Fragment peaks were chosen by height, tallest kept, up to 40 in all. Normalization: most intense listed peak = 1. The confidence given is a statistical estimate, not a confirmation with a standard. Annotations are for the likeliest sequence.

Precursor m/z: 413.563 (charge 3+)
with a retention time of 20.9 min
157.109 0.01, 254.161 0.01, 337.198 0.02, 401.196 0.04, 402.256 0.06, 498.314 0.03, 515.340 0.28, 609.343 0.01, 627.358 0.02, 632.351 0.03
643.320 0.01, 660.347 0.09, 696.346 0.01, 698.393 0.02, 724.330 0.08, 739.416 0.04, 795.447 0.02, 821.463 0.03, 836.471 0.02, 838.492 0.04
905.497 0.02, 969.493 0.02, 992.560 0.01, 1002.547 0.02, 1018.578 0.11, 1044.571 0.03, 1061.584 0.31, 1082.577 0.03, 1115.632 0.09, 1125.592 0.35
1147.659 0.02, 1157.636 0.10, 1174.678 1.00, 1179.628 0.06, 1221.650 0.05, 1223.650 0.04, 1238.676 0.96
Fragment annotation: b2 254.16, b3-CH4SO 337.20, b3 401.20, y4-NH3 498.31, y4 515.34, y5-NH3 627.36, b6-CH4SO 660.35, y7-NH3 821.46, y7 838.49, y9-CH4SO 1018.58, y9 1082.58, parent 1238.68
Peptide: RPM(+15.99)PPEARRL - 90%
Modifications: oxidation on M3
Chemical formula: C52H91N19O14S
Calculated mass: 1237.6714 Da
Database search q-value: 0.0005
Source protein: BCL-6 corepressor (BCOR, Q6W2J9)
Residues: 1447-1456

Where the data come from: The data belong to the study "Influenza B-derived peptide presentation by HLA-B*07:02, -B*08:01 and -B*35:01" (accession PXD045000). This sample is of Homo sapiens origin. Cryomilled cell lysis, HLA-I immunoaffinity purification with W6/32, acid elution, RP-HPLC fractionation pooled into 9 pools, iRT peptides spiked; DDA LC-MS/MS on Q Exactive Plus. Experimental condition: strain: C1R.B*07:02; material: B-lymphoblastoid cells; genotype: transfected with HLA-B*07:02; treatment: uninfected; extract: HLA class I peptides immunopurified with W6/32 antibody; fraction: pool 2. Digestion: none; peptides measured without protease treatment.